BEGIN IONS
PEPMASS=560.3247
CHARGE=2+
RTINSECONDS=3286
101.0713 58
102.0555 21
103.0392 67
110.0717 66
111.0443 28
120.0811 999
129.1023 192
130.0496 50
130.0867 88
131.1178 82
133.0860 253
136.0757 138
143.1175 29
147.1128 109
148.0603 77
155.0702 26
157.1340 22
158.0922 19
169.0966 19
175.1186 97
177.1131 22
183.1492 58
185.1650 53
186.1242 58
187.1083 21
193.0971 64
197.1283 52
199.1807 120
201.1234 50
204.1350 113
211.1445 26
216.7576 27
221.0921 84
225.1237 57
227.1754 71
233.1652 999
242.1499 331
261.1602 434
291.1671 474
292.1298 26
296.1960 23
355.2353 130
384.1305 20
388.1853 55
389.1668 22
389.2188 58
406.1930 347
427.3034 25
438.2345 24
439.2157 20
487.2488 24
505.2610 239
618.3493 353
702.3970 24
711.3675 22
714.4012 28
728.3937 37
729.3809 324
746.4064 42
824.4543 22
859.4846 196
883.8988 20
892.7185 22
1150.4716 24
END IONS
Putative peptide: LFLQLVDSGK - near certain, 99%
Modified residues: none | Formula: C52H86N12O15 | Calculated monoisotopic mass: 1118.6336 Da | Precursor mass error: +1.1 ppm | Intensity explained: 74% | Backbone bonds with an ion: 8 of 9 | Peptide ends: one end was not made by the enzyme
Peak identities: 101.0713 immonium Q, 120.0811 immonium F, 129.1023 y1-H2O, 130.0867 y1-NH3, 147.1128 y1, 186.1242 y2-H2O, 187.1083 y2-NH3, 204.1350 y2, 233.1652 a2, 242.1499 int LQ, 261.1602 b2, 291.1671 y3, 355.2353 int LQL, 388.1853 y4-H2O, 389.1668 y4-NH3, 389.2188 int FLQ, 406.1930 y4, 487.2488 y5-H2O, 505.2610 y5, 618.3493 y6, 728.3937 y7-H2O, 729.3809 y7-NH3, 746.4064 y7, 859.4846 y8

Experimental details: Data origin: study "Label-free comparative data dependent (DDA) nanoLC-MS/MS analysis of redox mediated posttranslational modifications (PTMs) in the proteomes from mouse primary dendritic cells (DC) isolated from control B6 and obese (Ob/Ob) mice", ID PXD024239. Biological source: Mus musculus. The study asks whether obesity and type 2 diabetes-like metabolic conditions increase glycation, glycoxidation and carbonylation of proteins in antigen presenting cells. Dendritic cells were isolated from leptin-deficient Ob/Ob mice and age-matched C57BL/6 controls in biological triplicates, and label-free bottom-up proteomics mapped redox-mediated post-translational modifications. Protease for the digest: trypsin. Measurements were performed with Q Exactive HF as the instrument.